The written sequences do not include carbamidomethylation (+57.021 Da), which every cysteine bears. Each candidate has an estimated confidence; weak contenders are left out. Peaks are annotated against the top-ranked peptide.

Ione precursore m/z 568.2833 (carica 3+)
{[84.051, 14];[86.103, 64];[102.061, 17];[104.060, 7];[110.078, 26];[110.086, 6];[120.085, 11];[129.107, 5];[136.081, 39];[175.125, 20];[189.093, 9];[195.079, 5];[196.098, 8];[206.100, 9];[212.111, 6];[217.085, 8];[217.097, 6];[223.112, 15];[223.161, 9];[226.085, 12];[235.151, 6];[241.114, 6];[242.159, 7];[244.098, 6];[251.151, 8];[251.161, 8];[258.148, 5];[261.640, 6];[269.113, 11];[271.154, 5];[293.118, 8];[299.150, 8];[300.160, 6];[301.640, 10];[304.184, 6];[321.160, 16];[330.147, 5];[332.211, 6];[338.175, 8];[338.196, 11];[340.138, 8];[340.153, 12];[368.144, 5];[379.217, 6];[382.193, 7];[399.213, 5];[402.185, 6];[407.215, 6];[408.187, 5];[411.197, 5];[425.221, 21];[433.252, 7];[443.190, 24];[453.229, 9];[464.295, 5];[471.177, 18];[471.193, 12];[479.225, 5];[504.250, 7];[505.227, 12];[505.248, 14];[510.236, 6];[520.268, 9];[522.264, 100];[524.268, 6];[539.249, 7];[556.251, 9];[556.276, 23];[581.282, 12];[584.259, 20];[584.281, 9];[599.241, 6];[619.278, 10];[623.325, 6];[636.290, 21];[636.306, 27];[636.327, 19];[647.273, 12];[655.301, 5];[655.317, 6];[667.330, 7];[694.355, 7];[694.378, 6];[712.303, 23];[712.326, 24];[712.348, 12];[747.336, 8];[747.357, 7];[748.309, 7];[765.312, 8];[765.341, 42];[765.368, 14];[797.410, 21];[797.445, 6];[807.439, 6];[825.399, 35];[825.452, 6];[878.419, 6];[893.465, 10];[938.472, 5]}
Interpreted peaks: y(1) = 175.125, y(2) = 338.175, y(3) = 425.221, y(4) = 522.264, y(4)^2 = 261.640, y(5) = 636.306, y(6) = 765.341, y(7) = 878.419, b(4) = 471.177, b(5) = 584.259, b(6) = 655.301, b(7) = 712.326, b(8) = 825.399, b(9) = 938.472, y(2)-NH3 = 321.160, y(3)-H2O = 407.215, y(3)-NH3 = 408.187, y(4)-H2O = 504.250, y(4)-NH3 = 505.248, y(5)-NH3 = 619.278, y(6)-H2O = 747.336, y(6)-NH3 = 748.309, a(4) = 443.190, a(8) = 797.410, internal AMH = 340.138, internal MHL = 382.193, internal AMHL = 453.229
Assignment: MAMHLAGLIENPSYR
ID confidence: very high
Chemical formula: C74H119N21O21S2; Calculated monoisotopic mass: 1701.8331 Da; Explained intensity: 39%; Precursor neutral mass: 1701.828 Da; Order not fixed by the main ion series: M1-H4

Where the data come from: The sample: organism: Helicobacter pylori. Digestion was done with trypsin.